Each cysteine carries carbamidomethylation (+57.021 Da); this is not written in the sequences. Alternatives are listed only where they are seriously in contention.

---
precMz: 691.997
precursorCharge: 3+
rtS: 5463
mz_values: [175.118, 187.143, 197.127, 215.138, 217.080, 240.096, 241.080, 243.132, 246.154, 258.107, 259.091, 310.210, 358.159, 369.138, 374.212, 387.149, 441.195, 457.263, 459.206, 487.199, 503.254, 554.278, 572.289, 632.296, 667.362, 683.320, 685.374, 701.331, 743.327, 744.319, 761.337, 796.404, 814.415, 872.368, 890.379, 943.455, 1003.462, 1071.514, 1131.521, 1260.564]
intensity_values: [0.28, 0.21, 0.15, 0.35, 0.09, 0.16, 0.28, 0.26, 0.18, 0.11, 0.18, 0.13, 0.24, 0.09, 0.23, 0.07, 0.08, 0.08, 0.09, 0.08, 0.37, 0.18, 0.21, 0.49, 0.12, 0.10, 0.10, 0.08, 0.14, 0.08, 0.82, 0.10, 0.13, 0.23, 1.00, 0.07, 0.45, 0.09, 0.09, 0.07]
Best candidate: LTIEDLEEQLEEEEQAR
Probability correct: 0.99
Modified residues: none
Bond coverage: 14 of 16
Source protein: Non-muscle myosin II heavy chain (Q8SWQ7)
Residues: 951-967
Order taken from the database: L1-T2, I3-E4
Fragment ions: 890.379: y7; 761.337: y6; 632.296: y5; 1003.462: y8; 503.254: y4; 215.138: b2; 241.080: EE-H2O internal; 175.118: y1; 243.132: IE internal; 358.159: IED internal; 374.212: y3; 872.368: y7-H2O; 572.289: b5; 187.143: a2; 246.154: y2; 259.091: EE internal; 554.278: b5-H2O; 240.096: EQ-H2O internal; 197.127: b2-H2O; 743.327: y6-H2O; 814.415: b7; 310.210: b3-H2O; 667.362: b6-H2O; 258.107: EQ internal; 796.404: b7-H2O; 685.374: b6; 369.138: EEQ-H2O internal; 459.206: TIED internal; 1071.514: b9; 1131.521: y9; 487.199: EDLE internal; 457.263: b4; 1260.564: y10; 943.455: b8; 387.149: EEQ internal

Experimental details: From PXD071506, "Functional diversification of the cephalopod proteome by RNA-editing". The study covers Homo sapiens and Doryteuthis pealeii. Protease used: trypsin. Spectra were recorded on Orbitrap Exploris 480 using HCD fragmentation.